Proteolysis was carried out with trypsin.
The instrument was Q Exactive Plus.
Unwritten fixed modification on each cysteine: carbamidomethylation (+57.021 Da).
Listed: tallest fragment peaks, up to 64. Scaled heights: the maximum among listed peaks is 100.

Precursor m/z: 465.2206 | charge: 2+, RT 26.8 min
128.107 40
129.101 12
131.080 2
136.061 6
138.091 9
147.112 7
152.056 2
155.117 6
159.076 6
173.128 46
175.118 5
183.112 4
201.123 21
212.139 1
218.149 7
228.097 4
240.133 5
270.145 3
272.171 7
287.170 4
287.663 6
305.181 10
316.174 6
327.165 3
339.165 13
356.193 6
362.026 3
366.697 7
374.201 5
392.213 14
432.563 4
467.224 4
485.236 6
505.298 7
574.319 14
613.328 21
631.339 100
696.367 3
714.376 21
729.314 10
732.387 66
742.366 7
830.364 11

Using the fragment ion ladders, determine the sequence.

The neutral mass of the precursor (m/z 465.2206, 2+) is 928.427 Da.

The y-ion series, read from the C-terminus, with a start of 19.018 (water plus a proton):
y1 147.112: +128.094 = K
y2 218.149: +71.037 = A
y3 305.181: +87.032 = S
y4 392.213: +87.032 = S
y5 505.298: +113.085 = L/I
y? 729.314: +224.016 = residues not identified by this step
y? 830.364: +101.050 = T
Taking the last y ion from MH+ leaves 99.07 = V

From these steps alone: VT[224.016]LSSAK. L is written for L/I.

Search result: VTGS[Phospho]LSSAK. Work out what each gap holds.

The gap of 224.016 is GS[Phospho], calculated 224.020.
Peptide mass: 928.427 Da (calculated).

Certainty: very high
Fragment matches: 129.101 [y1-H2O], 131.080 [int. TG-CO], 147.112 [y1], 159.076 [int. TG], 173.128 [a2], 183.112 [b2-H2O], 201.123 [b2], 218.149 [y2], 240.133 [b3-H2O], 287.170 [y3-H2O], 287.663 [y6-H3PO4++], 305.181 [y3], 316.174 [y7-H3PO4++], 327.165 [b4-H3PO4], 366.697 [y8-H3PO4++], 374.201 [y4-H2O], 392.213 [y4], 505.298 [y5], 574.319 [y6-H3PO4], 631.339 [y7-H3PO4], 729.314 [y7], 732.387 [y8-H3PO4], 830.364 [y8]